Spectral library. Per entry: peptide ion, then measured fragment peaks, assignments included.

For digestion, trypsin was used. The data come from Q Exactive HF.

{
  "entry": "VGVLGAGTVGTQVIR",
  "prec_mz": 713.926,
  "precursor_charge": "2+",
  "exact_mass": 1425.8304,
  "MZ": [136.076,157.097,171.113,175.119,211.144,213.550,256.165,270.181,327.203,341.254,370.245,398.239,673.398,772.467,873.514,930.536,1001.573,1040.586,1058.595,1062.556,1171.679],
  "rel_int": [6,4,2,11,10,4,25,3,2,4,4,2,32,18,13,56,29,8,100,4,22],
  "assignment": ["","b2","LG internal","y1","","","b3","GVL internal","GVLG internal","","y3-NH3","","y6","y7","y8","y9","y10","","y11","","y12"]
}
How sure: very strong